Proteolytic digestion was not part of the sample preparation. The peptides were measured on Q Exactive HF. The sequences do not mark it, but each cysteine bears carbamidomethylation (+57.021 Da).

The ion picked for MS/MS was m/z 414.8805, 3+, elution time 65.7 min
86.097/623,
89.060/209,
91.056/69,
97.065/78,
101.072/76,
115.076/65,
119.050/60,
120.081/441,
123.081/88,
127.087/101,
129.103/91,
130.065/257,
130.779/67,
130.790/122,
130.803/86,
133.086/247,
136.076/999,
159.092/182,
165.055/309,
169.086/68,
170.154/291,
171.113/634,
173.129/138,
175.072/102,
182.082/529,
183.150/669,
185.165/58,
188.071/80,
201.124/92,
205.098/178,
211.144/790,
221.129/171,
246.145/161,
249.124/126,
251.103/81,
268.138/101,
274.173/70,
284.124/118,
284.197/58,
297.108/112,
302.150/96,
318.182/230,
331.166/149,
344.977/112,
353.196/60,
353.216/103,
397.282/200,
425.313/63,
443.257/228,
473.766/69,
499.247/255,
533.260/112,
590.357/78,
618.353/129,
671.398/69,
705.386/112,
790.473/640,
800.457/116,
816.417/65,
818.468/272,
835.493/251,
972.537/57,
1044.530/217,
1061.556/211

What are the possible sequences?
RKFWSLQDY
Assignment confidence: 0.99
Also possible: none

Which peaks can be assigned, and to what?
86.097,imm(L/I)
101.072,imm(Q)
120.081,imm(F)
136.076,imm(Y)
159.092,imm(W)
182.082,y1
297.108,y2
353.196,b5^2+
473.766,b7^2+
590.357,a4
618.353,b4
705.386,b5
790.473,a6
800.457,b6-18
818.468,b6
1044.530,b8-17
1061.556,b8

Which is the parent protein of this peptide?
THO complex subunit 1 (THOC1, Q96FV9), residues 236 to 244.

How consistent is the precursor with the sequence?
The calculated m/z comes out at 414.8804, for an error of +0.3 ppm.

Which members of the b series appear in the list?
b4, b5, b6, b7 and b8.

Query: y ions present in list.
y1 and y2.